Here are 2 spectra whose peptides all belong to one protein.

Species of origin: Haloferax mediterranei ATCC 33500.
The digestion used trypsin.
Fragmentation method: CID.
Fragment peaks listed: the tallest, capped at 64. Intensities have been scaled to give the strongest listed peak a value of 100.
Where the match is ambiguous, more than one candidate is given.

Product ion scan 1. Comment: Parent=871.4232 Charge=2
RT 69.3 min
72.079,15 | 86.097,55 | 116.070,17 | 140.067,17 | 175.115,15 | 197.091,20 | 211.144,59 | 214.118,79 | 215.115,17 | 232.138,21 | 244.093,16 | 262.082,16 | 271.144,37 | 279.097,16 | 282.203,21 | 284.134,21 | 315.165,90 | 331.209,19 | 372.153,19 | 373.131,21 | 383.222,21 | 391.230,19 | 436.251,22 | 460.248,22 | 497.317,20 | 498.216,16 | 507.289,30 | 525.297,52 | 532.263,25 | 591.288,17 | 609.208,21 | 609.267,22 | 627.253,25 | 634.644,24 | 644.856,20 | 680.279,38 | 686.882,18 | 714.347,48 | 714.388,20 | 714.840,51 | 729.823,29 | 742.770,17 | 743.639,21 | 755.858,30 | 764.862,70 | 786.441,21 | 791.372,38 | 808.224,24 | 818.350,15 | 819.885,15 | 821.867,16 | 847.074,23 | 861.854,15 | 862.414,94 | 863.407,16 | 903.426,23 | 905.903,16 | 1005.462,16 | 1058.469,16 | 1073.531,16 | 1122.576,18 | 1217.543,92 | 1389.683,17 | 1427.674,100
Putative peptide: VNTPIPDDVAEMEVGR 99%
Peak annotations: 1427.674 y13; 862.414 precursor-H2O++; 1217.543 y11; 315.165 b3; 214.118 b2; 764.862 y14++; 211.144 int PI; 86.097 immonium L/I; 525.297 b5; 714.347 y13++; 791.372 y7; 755.858 y14-H2O++; 507.289 b5-H2O; 460.248 y4; 609.267 y11++; 232.138 y2; 197.091 b2-NH3; 331.209 y3; 591.288 y5; 215.115 y2-NH3; 498.216 int PDDVA; 1005.462 y9; 175.115 y1; 72.079 immonium V

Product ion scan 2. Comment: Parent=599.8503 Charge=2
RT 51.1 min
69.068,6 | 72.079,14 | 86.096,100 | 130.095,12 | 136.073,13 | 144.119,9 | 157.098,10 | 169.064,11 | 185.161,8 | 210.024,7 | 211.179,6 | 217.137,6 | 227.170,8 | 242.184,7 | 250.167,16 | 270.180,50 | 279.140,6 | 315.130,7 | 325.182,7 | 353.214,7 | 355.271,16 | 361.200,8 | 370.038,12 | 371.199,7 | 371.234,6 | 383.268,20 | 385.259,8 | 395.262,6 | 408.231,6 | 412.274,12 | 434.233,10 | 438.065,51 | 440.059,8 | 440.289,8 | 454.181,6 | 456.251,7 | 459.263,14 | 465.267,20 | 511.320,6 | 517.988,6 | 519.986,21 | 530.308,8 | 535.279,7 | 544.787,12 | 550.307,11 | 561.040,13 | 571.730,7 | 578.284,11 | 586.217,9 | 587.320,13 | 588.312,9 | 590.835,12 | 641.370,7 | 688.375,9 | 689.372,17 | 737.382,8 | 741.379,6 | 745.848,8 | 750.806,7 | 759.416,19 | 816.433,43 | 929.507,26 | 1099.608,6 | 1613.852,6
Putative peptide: VGILGATGAVGQR 99%
Peak annotations: 86.096 immonium L/I; 270.180 b3; 816.433 y9; 929.507 y10; 383.268 b4; 465.267 y10++; 759.416 y8; 355.271 a4; 459.263 y4; 72.079 immonium V; 587.320 y6; 590.835 precursor-H2O++; 550.307 y12++; 157.098 b2; 688.375 y7; 440.289 b5; 530.308 y5; 242.184 a3; 456.251 y10-H2O++; 371.199 y8-H2O++; 1099.608 y12; 511.320 b6

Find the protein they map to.
Aspartate-semialdehyde dehydrogenase (asd, I3R7G4).

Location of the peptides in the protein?
VGILGATGAVGQR (5-17), VNTPIPDDVAEMEVGR (52-67).

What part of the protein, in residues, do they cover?
They cover 8% of the protein, 29 of its 344 residues.